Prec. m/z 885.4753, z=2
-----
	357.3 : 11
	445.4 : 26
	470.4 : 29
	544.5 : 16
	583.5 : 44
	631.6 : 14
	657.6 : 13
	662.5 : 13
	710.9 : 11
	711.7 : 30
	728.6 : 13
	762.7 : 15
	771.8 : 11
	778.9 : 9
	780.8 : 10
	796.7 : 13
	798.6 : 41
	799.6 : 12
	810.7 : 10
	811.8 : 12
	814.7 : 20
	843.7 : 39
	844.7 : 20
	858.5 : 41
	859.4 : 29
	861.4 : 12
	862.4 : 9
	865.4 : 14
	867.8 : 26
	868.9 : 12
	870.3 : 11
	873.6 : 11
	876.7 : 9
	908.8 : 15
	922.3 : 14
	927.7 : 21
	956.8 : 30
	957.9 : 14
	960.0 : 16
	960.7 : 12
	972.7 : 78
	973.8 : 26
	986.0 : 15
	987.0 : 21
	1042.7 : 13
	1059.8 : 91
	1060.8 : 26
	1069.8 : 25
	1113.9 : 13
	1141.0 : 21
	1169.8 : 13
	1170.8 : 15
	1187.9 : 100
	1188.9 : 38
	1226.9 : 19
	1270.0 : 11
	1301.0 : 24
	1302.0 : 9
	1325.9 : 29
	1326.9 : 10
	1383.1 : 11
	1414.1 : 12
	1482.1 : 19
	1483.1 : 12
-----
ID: DLQLIQSPLMDVEIR
P(correct): 99%
Modifications: none
Formula: C77H132N20O25S
Monoisotopic mass: 1768.9393 Da
Precursor error: -1.8 ppm
Explained intensity: 51%
Backbone bonds with an ion: 8 of 14
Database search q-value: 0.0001
Neutral mass: 1768.936 Da
Order taken from the database: D1-L2, P8-L9, D11-R15
Ion assignments:
- 631.6: y5
- 762.7: y6
- 972.7: y8
- 1059.8: y9
- 1187.9: y10
- 1301.0: y11
- 1414.1: y12
- 771.8: y13++
- 357.3: b3
- 470.4: b4
- 583.5: b5
- 711.7: b6
- 798.6: b7
- 1042.7: y9-NH3
- 1169.8: y10-H2O
- 1170.8: y10-NH3
- 1226.9: a11
- 1325.9: a12
- 876.7: parent-H2O++
- 799.6: b7 13C
- 973.8: y8 13C
- 1060.8: y9 13C
- 1188.9: y10 13C
- 1302.0: y11 13C

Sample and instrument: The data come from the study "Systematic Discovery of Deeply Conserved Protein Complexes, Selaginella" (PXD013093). Sample from Selaginella moellendorffii. Experimental condition: run type: fraction series; material: green tissue; extract: native protein extract, size exclusion chromatography; fraction: SEC fraction 20. For digestion, trypsin was used. The measurements were made on Orbitrap Fusion Lumos. Fragments were measured at unit resolution, so match them within 0.5 m/z.